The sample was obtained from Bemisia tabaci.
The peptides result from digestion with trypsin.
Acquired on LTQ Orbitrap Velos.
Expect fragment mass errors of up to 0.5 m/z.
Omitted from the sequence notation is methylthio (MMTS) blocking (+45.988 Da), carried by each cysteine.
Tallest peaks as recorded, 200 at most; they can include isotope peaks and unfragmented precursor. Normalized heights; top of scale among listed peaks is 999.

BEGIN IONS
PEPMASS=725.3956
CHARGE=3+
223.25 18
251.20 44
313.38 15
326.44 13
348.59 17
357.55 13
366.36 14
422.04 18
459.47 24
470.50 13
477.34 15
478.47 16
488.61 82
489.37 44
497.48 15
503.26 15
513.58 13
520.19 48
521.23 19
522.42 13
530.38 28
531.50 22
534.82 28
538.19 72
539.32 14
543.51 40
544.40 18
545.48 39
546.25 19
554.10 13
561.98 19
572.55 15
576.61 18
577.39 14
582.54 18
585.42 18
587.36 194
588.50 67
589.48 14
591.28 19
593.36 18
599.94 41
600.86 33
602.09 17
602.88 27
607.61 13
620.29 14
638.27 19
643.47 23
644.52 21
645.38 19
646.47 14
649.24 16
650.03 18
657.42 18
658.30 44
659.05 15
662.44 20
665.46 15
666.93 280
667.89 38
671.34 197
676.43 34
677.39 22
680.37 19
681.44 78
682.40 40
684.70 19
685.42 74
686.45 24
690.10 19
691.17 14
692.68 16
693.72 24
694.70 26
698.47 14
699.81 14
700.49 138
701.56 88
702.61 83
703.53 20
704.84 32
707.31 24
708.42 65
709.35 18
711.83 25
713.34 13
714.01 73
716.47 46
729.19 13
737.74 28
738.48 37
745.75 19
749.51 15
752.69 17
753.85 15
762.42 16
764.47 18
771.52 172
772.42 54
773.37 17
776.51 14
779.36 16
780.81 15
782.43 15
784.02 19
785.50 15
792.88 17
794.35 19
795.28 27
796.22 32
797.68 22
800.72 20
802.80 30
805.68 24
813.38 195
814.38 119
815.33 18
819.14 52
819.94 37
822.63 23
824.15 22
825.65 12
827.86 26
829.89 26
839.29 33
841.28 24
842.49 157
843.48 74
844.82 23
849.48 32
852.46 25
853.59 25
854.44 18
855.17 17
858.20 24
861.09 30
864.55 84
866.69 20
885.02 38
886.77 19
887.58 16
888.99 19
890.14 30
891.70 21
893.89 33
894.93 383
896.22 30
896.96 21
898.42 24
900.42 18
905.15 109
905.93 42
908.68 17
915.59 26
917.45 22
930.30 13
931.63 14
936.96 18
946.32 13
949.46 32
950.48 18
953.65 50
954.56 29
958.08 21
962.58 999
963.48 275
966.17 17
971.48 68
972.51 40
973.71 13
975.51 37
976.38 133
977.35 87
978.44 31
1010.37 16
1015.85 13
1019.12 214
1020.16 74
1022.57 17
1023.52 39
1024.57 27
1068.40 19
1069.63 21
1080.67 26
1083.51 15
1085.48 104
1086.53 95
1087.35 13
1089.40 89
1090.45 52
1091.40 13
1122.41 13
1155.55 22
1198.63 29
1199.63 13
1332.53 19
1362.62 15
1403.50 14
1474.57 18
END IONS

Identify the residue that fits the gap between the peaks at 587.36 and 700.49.
Here the gap is 113.13, a match for leucine or isoleucine (L/I) with its residue mass of 113.08.

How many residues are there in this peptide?
The peptide has 20 residues.

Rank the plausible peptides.
HIDTAFQYLNEAAIGAALKK, 0.90

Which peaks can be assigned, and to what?
y5 (530.38); y6 (587.36); y7 (700.49); y8 (771.52); y9 (842.49); y10 (971.48); y11 (1085.48); y12 (1198.63); y12^2+ (599.94); y13^2+ (681.44); y17^2+ (905.15); y18^2+ (962.58); y19^2+ (1019.12); b2 (251.20); b5 (538.19); b6 (685.42); b7 (813.38); b8 (976.38); b8^2+ (488.61); b9 (1089.40); b11^2+ (666.93); b17^2+ (893.89); b5-18 (520.19); b5-18 isotope (521.23); b5 isotope (539.32); y6 isotope (588.50); b6 isotope (686.45); y8 isotope (772.42); b7 isotope (814.38); y9 isotope (843.48); y10 isotope (972.51); b8 isotope (977.35); b9 isotope (1090.45); y12 isotope (1199.63)

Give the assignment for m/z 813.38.
The annotation at m/z 813.38 is b7, which stands for the first 7 residues (HIDTAFQ), charge 1+.

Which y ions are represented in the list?
y5, y6, y7, y8, y9, y10, y11, y12, y13, y17, y18 and y19.

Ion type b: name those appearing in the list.
b2, b5, b6, b7, b8, b9, b11 and b17.

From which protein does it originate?
NADP-dependent oxidoreductase domain-containing protein (BEMITA_LOCUS11960, A0A9P0AFQ4), residues 139 to 158.